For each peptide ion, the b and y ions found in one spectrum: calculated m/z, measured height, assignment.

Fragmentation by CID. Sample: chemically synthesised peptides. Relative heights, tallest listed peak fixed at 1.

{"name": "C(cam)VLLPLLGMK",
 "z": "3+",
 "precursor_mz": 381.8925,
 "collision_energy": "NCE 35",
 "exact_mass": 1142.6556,
 "mzs": [147.113, 168.091, 260.106, 278.153, 281.175, 335.175, 373.190, 386.243, 442.786, 486.274, 492.320, 561.343, 583.327, 658.396, 809.495, 866.517, 884.564],
 "intensities": [0.04, 0.01, 0.30, 0.01, 0.01, 0.01, 1.00, 0.01, 0.04, 0.27, 0.01, 0.01, 0.01, 0.01, 0.01, 0.02, 0.01],
 "annotation": ["y1", "y3++", "b2", "y2", "y5++", "y3", "b3", "y7++", "y8++", "b4", "y9++", "y5", "b5", "y6", "b7", "b8", "y8"]}

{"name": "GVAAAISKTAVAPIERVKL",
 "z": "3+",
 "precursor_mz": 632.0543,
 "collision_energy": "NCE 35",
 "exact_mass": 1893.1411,
 "mzs": [228.134, 258.187, 260.197, 299.171, 322.708, 349.713, 359.265, 370.208, 379.250, 400.237, 427.777, 435.756, 463.295, 483.293, 485.290, 512.829, 515.366, 520.809, 548.348, 569.335, 570.325, 598.872, 625.877, 644.409, 662.919, 690.398, 698.420, 706.435, 757.493, 762.977, 768.449, 798.496, 799.467, 817.983, 834.014, 854.546, 869.533, 870.504, 919.067, 925.583, 969.573, 1024.651, 1040.610, 1095.688, 1137.663, 1196.736, 1324.831, 1379.789, 1411.863],
 "intensities": [0.04, 0.02, 0.09, 0.04, 0.02, 0.01, 0.04, 0.09, 0.01, 0.05, 0.79, 0.06, 0.27, 0.12, 0.09, 0.09, 0.12, 0.07, 0.09, 0.12, 0.26, 0.08, 0.10, 0.14, 0.15, 0.06, 0.07, 0.34, 0.24, 0.21, 0.11, 0.36, 0.14, 0.15, 0.18, 1.00, 0.33, 0.36, 0.05, 0.16, 0.21, 0.03, 0.30, 0.01, 0.01, 0.01, 0.01, 0.01, 0.01],
 "annotation": ["b3", "y4++", "y2", "b4", "y5++", "b8++", "y3", "b5", "y6++", "b9++", "y7++", "b10++", "y8++", "b6", "b11++", "y9++", "y4", "b12++", "y10++", "b13++", "b7", "y11++", "b14++", "y5", "y12++", "b15++", "b8", "y13++", "y6", "y14++", "b16++", "y15++", "b9", "b17++", "y16++", "y7", "y17++", "b10", "y18++", "y8", "b11", "y9", "b12", "y10", "b13", "y11", "y12", "b15", "y13"]}

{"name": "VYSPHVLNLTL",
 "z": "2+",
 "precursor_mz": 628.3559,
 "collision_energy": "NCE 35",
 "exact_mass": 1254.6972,
 "mzs": [233.150, 263.139, 292.645, 342.179, 346.234, 350.171, 447.224, 453.774, 455.743, 460.277, 497.290, 512.285, 562.809, 573.361, 578.822, 584.283, 672.429, 683.351, 796.435, 809.488, 906.541, 910.478, 993.573, 1023.562, 1124.610, 1156.636],
 "intensities": [0.25, 0.15, 0.01, 0.01, 0.04, 0.08, 0.01, 0.01, 0.01, 0.04, 0.12, 0.16, 1.00, 0.11, 0.06, 0.08, 0.02, 0.17, 0.16, 0.04, 0.17, 0.12, 0.53, 0.54, 0.08, 0.01],
 "annotation": ["y2", "b2", "b5++", "b6++", "y3", "b3", "b4", "y8++", "b8++", "y4", "y9++", "b9++", "b10++", "y5", "y10++", "b5", "y6", "b6", "b7", "y7", "y8", "b8", "y9", "b9", "b10", "y10"]}

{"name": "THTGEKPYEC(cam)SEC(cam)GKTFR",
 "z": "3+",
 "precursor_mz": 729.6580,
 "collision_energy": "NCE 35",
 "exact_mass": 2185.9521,
 "mzs": [239.114, 263.616, 276.169, 304.679, 322.187, 340.162, 376.190, 384.695, 397.183, 423.235, 449.216, 522.243, 526.226, 551.330, 572.747, 602.259, 608.352, 654.321, 710.296, 718.800, 751.373, 767.327, 768.382, 790.311, 818.822, 831.374, 882.869, 895.895, 897.425, 914.437, 984.457, 1006.927, 1043.459, 1043.479, 1144.487, 1203.510, 1273.530, 1290.542, 1419.584, 1436.593, 1533.646],
 "intensities": [0.46, 0.01, 0.03, 0.06, 0.15, 0.12, 0.03, 0.08, 0.03, 0.14, 0.03, 0.05, 0.16, 0.09, 0.35, 0.13, 0.21, 0.10, 0.29, 1.00, 0.05, 0.80, 0.37, 0.08, 0.07, 0.56, 0.10, 0.08, 0.11, 0.08, 0.14, 0.11, 0.09, 0.09, 0.11, 0.03, 0.02, 0.01, 0.02, 0.01, 0.11],
 "annotation": ["b2", "b5++", "y4++", "y5++", "y2", "b3", "b7++", "y6++", "b4", "y3", "y7++", "b9++", "b5", "y4", "y9++", "b10++", "y5", "b6", "b12++", "y11++", "b7", "y12++", "y6", "b13++", "b14++", "y13++", "b15++", "y14++", "y7", "b8", "y8", "b17++", "y17++", "b9", "y9", "b10", "y10", "b11", "b12", "y11", "y12"]}

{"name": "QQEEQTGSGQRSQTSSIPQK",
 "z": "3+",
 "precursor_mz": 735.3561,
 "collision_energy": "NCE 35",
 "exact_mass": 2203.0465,
 "mzs": [243.158, 257.124, 275.171, 330.190, 372.224, 380.714, 386.167, 485.308, 488.259, 515.210, 566.309, 572.340, 615.279, 643.268, 658.795, 658.849, 659.372, 702.365, 722.824, 730.876, 760.420, 773.348, 781.400, 801.337, 845.429, 860.380, 888.369, 888.479, 909.951, 945.391, 974.472, 975.511, 1038.501, 1073.449, 1131.612, 1229.551, 1316.583, 1316.692, 1403.724, 1818.894],
 "intensities": [0.01, 0.03, 0.02, 0.01, 0.76, 0.01, 0.01, 0.05, 0.01, 0.02, 0.16, 0.05, 0.01, 0.02, 0.28, 0.28, 0.31, 0.27, 0.03, 0.02, 0.20, 0.10, 1.00, 0.01, 0.59, 0.01, 0.04, 0.04, 0.45, 0.01, 0.66, 0.23, 0.04, 0.01, 0.01, 0.01, 0.01, 0.01, 0.01, 0.01],
 "annotation": ["y4++", "b2", "y2", "y6++", "y3", "y7++", "b3", "y4", "y9++", "b4", "y10++", "y5", "b11++", "b5", "b12++", "y12++", "y6", "y13++", "b13++", "y14++", "y7", "b14++", "y15++", "b7", "y16++", "b16++", "b8", "y8", "y17++", "b9", "y18++", "y9", "y19++", "b10", "y10", "b11", "b12", "y12", "y13", "y17"]}

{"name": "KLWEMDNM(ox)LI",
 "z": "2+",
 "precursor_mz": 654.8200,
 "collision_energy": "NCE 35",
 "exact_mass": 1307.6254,
 "mzs": [242.186, 245.186, 344.678, 392.221, 402.191, 428.266, 459.213, 506.264, 532.731, 557.308, 589.273, 621.291, 688.349, 752.332, 803.376, 881.374, 917.419, 1064.454, 1067.454, 1177.538, 1180.538],
 "intensities": [0.05, 0.09, 0.01, 0.02, 0.01, 0.11, 0.02, 0.29, 0.58, 0.18, 1.00, 0.10, 0.12, 0.09, 0.09, 0.09, 0.05, 0.35, 0.06, 0.12, 0.01],
 "annotation": ["b2", "y2", "b5++", "y3", "b6++", "b3", "b7++", "y4", "b8++", "b4", "b9++", "y5", "b5", "y6", "b6", "y7", "b7", "b8", "y8", "b9", "y9"]}

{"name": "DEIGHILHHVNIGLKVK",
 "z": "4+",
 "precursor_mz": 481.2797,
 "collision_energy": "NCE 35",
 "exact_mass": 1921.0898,
 "mzs": [147.113, 163.125, 182.132, 187.642, 244.184, 245.077, 246.181, 272.694, 276.624, 305.828, 329.237, 333.166, 336.550, 351.514, 358.161, 374.276, 382.237, 384.537, 386.258, 389.708, 415.182, 422.551, 435.792, 457.626, 458.238, 460.246, 487.360, 503.312, 516.948, 526.767, 544.382, 552.241, 559.646, 572.851, 576.301, 629.393, 633.323, 657.466, 665.325, 685.935, 689.865, 718.376, 754.465, 771.509, 774.918, 778.409, 782.975, 838.965, 839.517, 870.577, 888.499, 915.468, 1007.636, 1052.527, 1144.695, 1151.596],
 "intensities": [0.02, 0.01, 0.05, 0.01, 0.03, 1.00, 0.15, 0.08, 0.01, 0.01, 0.04, 0.02, 0.36, 0.02, 0.09, 0.08, 0.11, 0.02, 0.06, 0.01, 0.03, 0.19, 0.13, 0.19, 0.16, 0.06, 0.14, 0.65, 0.93, 0.16, 0.47, 0.05, 0.03, 0.17, 0.04, 0.25, 0.34, 0.10, 0.04, 0.28, 0.06, 0.16, 0.05, 0.19, 0.13, 0.04, 0.03, 0.04, 0.04, 0.04, 0.01, 0.06, 0.01, 0.01, 0.01, 0.01],
 "annotation": ["y1", "y4+++", "y5+++", "y3++", "y4++", "b2", "y2", "y5++", "b5++", "b8+++", "y6++", "b6++", "y9+++", "b9+++", "b3", "y3", "y10+++", "b10+++", "y7++", "b7++", "b4", "b11+++", "y8++", "y12+++", "b8++", "b12+++", "y4", "y13+++", "b14+++", "b9++", "y5", "b5", "b15+++", "y10++", "b10++", "y11++", "b11++", "y6", "b6", "y12++", "b12++", "b13++", "y13++", "y7", "b14++", "b7", "y14++", "b15++", "y15++", "y8", "b16++", "b8", "y9", "b9", "y10", "b10"]}